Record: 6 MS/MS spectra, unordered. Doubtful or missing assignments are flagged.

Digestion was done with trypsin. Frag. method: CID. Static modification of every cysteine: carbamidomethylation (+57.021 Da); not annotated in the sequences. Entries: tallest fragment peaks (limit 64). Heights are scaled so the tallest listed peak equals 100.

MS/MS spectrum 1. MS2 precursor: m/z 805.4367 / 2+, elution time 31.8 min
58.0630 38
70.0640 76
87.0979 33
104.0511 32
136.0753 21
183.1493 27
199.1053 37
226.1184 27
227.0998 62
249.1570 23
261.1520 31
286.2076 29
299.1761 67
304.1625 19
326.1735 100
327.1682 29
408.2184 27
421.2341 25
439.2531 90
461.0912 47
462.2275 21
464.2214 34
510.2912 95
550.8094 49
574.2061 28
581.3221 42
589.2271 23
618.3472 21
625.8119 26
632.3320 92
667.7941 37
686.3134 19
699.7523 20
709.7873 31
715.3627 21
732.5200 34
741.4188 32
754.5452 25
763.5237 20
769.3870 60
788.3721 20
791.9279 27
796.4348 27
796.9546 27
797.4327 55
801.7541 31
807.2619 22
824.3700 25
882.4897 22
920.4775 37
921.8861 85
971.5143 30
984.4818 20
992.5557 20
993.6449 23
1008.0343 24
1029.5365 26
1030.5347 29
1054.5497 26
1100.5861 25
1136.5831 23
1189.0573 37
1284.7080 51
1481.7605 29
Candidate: [+27.9949]-TPVLAAFLHGISNNK, 90%
Modifications: formylation on the N-terminus; Monoisotopic mass: 1608.8624 Da; Share of listed intensity explained: 40%; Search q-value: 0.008; Order not fixed by the main ion series: T1-P2, G10-I11, N14-K15
Ions assigned: 70.06 (immonium P); 199.11 (a2); 227.10 (b2); 261.15 (y2); 326.17 (b3); 421.23 (b4-H2O); 439.25 (b4); 462.23 (y4); 510.29 (b5); 581.32 (b6); 618.35 (b12²⁺); 632.33 (y6); 769.39 (y7); 796.43 (precursor-H2O²⁺); 882.49 (y8); 1029.54 (y9); 1030.53 (y9+i); 1100.59 (y10); 1284.71 (y12)

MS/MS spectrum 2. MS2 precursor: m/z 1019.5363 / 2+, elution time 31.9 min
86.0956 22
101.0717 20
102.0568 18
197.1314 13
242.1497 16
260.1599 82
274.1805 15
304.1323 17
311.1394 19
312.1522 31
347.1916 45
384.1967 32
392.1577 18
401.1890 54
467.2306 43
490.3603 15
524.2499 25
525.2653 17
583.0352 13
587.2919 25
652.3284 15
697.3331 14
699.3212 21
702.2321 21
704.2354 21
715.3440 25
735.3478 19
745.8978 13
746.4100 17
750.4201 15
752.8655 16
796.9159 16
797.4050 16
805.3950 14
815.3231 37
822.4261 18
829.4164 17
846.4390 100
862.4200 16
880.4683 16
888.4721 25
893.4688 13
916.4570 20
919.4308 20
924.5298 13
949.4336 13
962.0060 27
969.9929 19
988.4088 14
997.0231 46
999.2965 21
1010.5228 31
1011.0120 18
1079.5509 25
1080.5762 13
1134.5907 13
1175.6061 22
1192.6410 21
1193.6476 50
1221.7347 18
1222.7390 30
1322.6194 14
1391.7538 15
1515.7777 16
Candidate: YFVLNNAGSLIPTMAVSQL, 90%
Modifications: none; Monoisotopic mass: 2037.0605 Da; Share of listed intensity explained: 34%; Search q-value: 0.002; Order not fixed by the main ion series: Y1-F2, V3-L4, N5-L10, P12-V16, Q18-L19
Ions assigned: 86.10 (immonium L/I); 101.07 (immonium Q); 242.15 (y2-H2O); 260.16 (y2); 304.13 (int TMA); 311.14 (b2); 347.19 (y3); 805.40 (b7-NH3); 829.42 (y8-NH3); 846.44 (y8); 862.42 (b8-NH3); 949.43 (b9-NH3); 1010.52 (precursor-H2O²⁺); 1011.01 (precursor-NH3²⁺); 1079.55 (b10); 1175.61 (b11-NH3); 1192.64 (b11); 1515.78 (y15)

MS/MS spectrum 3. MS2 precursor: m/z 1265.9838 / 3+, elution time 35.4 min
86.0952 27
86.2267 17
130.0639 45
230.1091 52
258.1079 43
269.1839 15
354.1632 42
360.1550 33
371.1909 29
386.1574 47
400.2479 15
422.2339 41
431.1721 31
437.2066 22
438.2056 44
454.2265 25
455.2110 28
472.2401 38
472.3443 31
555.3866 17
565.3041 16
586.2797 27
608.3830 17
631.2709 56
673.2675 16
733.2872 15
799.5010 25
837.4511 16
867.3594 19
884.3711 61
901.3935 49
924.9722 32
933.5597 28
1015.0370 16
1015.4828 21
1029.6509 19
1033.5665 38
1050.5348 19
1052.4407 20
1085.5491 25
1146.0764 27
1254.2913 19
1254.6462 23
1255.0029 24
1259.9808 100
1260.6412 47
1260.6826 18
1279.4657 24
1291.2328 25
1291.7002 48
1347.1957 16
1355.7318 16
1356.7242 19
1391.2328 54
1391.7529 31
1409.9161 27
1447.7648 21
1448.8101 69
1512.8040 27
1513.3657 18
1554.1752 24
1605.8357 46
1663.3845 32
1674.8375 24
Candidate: QELTNWEIAQTVLVALHSSSPTQEVMEEATLIVK at M+1, 35% or QELTNWEIAQ[+0.9840]TVLVALHSSSPTQEVMEEATLIVK, 5% or QELTN[+0.9840]WEIAQTVLVALHSSSPTQEVMEEATLIVK, 5%
Ions assigned for the first candidate: 86.10 (immonium L/I); 230.11 (a2); 258.11 (b2); 354.16 (b3-NH3); 360.16 (int EVM); 371.19 (b3); 431.17 (int EEAT); 454.23 (b4-H2O); 455.21 (b4-NH3); 472.24 (b4); 472.34 (y4); 555.39 (y5-H2O); 586.28 (b5); 884.37 (b7-NH3); 901.39 (b7); 924.97 (y17²⁺); 1033.57 (y9); 1085.55 (y20²⁺); 1259.98 (precursor-NH3³⁺); 1291.70 (y24²⁺); 1347.20 (y25-NH3²⁺); 1355.73 (y25²⁺); 1391.23 (y26²⁺); 1447.76 (y27²⁺); 1674.84 (y15)

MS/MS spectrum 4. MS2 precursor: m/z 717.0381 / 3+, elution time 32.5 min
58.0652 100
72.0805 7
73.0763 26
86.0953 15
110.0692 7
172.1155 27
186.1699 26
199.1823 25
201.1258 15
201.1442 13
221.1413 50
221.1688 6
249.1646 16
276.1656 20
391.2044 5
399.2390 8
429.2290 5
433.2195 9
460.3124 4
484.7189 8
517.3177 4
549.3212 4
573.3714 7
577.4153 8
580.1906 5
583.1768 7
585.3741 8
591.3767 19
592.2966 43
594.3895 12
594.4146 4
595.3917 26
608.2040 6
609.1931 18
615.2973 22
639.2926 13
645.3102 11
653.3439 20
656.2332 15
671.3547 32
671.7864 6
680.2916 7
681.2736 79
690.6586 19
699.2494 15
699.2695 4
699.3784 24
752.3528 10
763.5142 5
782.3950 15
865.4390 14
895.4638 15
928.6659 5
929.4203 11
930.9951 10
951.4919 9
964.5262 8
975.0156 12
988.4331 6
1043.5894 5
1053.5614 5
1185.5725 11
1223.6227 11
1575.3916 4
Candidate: unidentified

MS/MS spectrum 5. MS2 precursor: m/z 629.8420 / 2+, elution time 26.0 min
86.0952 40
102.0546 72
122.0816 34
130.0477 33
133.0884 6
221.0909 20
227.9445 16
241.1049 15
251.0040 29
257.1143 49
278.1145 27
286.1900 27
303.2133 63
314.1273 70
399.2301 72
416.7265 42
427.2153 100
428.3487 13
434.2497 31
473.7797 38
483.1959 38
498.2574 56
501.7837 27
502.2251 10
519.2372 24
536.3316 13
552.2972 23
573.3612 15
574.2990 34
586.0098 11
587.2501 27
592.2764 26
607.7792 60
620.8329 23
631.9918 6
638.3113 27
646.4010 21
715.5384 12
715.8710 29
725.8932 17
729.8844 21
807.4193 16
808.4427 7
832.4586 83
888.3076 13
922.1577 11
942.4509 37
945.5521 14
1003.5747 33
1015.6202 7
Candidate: [+27.9949]-VEGLADVIMKR, 90%
Modifications: formylation on the N-terminus; Monoisotopic mass: 1257.6751 Da; Share of listed intensity explained: 45%; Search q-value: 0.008; Order not fixed by the main ion series: V1-E2, V7-I8, K10-R11
Ions assigned: 86.10 (immonium L/I); 102.05 (immonium E); 257.11 (b2); 286.19 (y2-NH3); 303.21 (y2); 314.13 (b3); 427.22 (b4); 434.25 (y3); 498.26 (b5); 501.78 (y9²⁺); 620.83 (precursor-H2O²⁺); 646.40 (y5); 807.42 (b8-H2O); 832.46 (y7); 945.55 (y8)

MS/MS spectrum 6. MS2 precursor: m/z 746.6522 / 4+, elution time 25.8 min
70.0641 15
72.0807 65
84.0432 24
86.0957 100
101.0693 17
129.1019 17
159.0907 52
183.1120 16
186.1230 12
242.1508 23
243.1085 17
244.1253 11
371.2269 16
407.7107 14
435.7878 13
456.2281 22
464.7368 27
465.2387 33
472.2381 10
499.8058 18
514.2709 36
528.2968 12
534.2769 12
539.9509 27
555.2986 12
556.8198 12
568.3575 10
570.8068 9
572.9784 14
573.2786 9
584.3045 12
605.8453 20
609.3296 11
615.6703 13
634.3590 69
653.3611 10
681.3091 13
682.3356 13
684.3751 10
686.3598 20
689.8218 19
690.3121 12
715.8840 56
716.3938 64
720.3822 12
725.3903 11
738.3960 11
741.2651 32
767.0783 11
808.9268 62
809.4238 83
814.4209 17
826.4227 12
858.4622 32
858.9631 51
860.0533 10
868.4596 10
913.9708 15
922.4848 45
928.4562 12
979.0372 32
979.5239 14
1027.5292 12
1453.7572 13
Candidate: no confident match